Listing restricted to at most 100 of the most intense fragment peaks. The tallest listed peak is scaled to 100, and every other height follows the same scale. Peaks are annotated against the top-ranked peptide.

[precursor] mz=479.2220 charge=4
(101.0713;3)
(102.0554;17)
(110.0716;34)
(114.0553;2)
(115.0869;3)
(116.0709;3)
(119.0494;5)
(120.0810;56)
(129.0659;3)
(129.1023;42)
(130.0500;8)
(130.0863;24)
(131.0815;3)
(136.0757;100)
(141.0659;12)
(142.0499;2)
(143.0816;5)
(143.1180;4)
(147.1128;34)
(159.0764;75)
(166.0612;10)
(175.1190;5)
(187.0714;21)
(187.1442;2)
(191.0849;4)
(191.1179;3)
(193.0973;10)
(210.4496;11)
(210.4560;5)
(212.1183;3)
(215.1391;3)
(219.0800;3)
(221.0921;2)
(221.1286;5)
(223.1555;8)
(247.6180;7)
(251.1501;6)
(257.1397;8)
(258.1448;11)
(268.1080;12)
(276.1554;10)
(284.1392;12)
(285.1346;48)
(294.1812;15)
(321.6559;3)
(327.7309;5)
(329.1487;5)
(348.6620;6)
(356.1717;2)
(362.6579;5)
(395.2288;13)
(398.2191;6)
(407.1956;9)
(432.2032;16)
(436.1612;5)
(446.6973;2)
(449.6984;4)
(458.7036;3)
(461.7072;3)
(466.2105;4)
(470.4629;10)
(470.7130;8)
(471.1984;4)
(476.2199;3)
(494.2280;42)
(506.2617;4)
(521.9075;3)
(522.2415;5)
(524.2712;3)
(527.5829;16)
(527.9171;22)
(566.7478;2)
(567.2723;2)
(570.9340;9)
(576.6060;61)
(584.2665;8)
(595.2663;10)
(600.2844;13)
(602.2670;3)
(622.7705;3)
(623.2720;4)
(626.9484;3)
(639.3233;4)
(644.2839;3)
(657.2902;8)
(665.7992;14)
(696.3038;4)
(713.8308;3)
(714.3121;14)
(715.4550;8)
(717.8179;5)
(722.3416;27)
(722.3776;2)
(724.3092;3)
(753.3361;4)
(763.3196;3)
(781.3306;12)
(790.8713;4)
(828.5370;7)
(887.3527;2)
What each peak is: 147.1128 = y1 +K, 294.1812 = y2 +F, 395.2288 = y3 +T, 524.2712 = y4 +E, 584.2665 = y9^2, 665.7992 = y10^2 +Y, 722.3416 = y11^2 +I, 790.8713 = y12^2 +H, 527.5829 = y12^3, 576.6060 = y13^3 +F, 600.2844 = y14^3 +A, 187.0714 = b2 +DA, 471.1984 = b4 +FH, 129.1023 = y1-H2O, 130.0863 = y1-NH3, 506.2617 = y4-H2O, 657.2902 = y10-NH3^2, 713.8308 = y11-NH3^2, 622.7705 = b10-H2O^2, 159.0764 = a2, 223.1555 = internal HI-CO, 251.1501 = internal HI, 257.1397 = internal FH-CO, 285.1346 = internal FH, 356.1717 = internal AFH, 398.2191 = internal FHI, 101.0713 = Q immonium, 102.0554 = E immonium, 110.0716 = H immonium, 120.0810 = F immonium, 136.0757 = Y immonium, 527.9171 = y12^3+i, 623.2720 = b10-H2O^2+i
Peptide: DAFHIYDRDEQETFK - high, 99%
Molecular formula: C85H120N22O29
Monoisotopic mass: 1912.8592 Da
Error: -0.1 ppm
Matched intensity: 63%
Protein: Uncharacterized protein YxjI (yxjI, P94352)
Position in protein: 15-29
Organism: Bacillus subtilis
Residues the ladder does not order: D7-Q11

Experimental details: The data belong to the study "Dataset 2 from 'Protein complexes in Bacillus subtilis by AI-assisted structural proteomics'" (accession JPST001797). Organism: Bacillus subtilis subsp. subtilis str. 168. Conditions of this sample: strain: 168; material: cell debris (insoluble fraction); treatment: in-cell crosslinking with DSSO; fraction: SCX 10. The proteins had been digested by trypsin. The data come from Q Exactive HF.